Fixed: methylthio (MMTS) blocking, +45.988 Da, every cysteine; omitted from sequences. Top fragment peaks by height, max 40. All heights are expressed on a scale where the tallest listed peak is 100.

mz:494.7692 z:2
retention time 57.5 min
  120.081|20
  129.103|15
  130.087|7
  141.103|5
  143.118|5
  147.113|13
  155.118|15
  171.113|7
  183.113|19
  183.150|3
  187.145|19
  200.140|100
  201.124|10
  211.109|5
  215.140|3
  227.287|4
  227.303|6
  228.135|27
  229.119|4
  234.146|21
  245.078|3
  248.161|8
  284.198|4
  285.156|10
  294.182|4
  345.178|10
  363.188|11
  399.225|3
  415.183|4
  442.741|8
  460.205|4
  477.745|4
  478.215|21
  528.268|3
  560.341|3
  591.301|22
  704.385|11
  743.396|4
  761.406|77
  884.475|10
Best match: NLGLIDESK 99%
PTMs: none; Molecular formula: C42H73N11O16; Monoisotopic mass: 987.5237 Da; Precursor error: +0.2 ppm; Bond coverage: 7 of 8; Precursor neutral mass: 987.524 Da; Peptide ends: one end was not made by the enzyme; Stretches of unproven order: N1-L2
Ions assigned: 147.113 y1, 234.146 y2, 363.188 y3, 478.215 y4, 591.301 y5, 704.385 y6, 761.406 y7, 228.135 b2, 285.156 b3, 129.103 y1-H2O, 130.087 y1-NH3, 345.178 y3-H2O, 460.205 y4-H2O, 743.396 y7-H2O, 211.109 b2-NH3, 200.140 a2, 143.118 LG-CO internal, 171.113 LG internal, 201.124 ID-CO internal, 229.119 ID internal, 245.078 DE internal, 284.198 LGL internal, 399.225 GLID internal

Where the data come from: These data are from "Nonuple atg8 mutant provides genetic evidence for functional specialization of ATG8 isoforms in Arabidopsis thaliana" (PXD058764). This sample is of Arabidopsis thaliana origin. Seedlings in ½ MS or nitrogen-free ½ MS overnight, 50 µM biotin 1 h; streptavidin pull-down, on-bead trypsin digestion; nanoLC C18 120 min gradient, Orbitrap Exploris 480 DDA with FAIMS (CV −45/−60/−75 V). The peptides come from proteins digested with trypsin. Recorded with HCD fragmentation (instrument: Orbitrap Exploris 480).